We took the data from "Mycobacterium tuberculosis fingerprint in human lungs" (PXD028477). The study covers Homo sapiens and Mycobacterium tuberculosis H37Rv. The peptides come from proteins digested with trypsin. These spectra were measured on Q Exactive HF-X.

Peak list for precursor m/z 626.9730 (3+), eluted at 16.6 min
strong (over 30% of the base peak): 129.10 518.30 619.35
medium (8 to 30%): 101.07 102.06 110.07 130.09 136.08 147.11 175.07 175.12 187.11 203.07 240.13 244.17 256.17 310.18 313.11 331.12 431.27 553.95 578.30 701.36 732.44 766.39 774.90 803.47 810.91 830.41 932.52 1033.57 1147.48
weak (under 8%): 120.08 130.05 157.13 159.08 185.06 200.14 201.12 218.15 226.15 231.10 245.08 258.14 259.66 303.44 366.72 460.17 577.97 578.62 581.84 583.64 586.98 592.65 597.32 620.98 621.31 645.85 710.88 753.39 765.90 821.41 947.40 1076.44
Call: DSQEEEKTEALTSAK[Carbamidomethyl]R
Confidence: moderate, 75%
Labelled peaks:
ion	m/z
y1	175.12
y3	431.27
y4	518.30
y4^2	259.66
y5	619.35
y5^2	310.18
y6	732.44
y6^2	366.72
y7	803.47
y8	932.52
y9	1033.57
y11^2	645.85
y13^2	774.90
b2	203.07
b3	331.12
b4	460.17
b8	947.40
b9	1076.44
b10	1147.48
y12-H2O^2	701.36
y13-H2O^2	765.90
y13-NH3^2	766.39
y14-NH3^2	830.41
b2-H2O	185.06
b3-H2O	313.11
a2	175.07
internal SA	159.08
internal TE	231.10
internal EK-H2O	240.13
internal EK	258.14
Imm-Q	101.07
Imm-E	102.06